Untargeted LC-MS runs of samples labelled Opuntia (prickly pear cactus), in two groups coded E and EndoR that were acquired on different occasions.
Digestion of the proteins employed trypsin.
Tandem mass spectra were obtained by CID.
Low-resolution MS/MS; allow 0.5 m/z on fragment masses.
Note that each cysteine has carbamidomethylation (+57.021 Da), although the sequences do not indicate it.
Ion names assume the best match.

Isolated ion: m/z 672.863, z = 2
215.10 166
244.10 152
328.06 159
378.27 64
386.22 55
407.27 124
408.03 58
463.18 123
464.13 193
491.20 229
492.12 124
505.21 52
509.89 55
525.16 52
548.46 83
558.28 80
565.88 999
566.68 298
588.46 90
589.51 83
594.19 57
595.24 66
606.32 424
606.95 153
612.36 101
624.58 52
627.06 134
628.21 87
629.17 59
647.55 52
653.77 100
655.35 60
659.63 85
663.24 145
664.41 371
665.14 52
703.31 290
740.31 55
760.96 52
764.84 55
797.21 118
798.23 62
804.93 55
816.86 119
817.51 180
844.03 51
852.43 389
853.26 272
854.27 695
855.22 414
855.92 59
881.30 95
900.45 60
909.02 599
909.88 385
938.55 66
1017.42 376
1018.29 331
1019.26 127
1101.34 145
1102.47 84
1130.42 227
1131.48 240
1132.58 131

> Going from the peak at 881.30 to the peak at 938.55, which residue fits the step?
Peak-to-peak difference 57.25; matches glycine (G), residue mass 57.02.

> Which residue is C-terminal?
The residue is lysine (K).

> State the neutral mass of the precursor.
The neutral mass is 1343.711 Da, from (m/z − 1.00728) × 2.

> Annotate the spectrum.
565.88 y10++; 854.27 y8+; 855.22 y8+ M+1; 1017.42 y9+; 491.20 b4+; 1130.42 y10+; 464.13 y4+; 215.10 b2+; 328.06 b3+; 244.10 y2+; 1101.34 b10+; 627.06 y5+; 463.18 a4+; 797.21 y7+; 881.30 b8+; 1102.47 b10+ M+1; 938.55 b9+; 798.23 y7+ M+1; 740.31 y6+

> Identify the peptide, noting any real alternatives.
TLLYGGIYGYPK
Estimated probability: 99%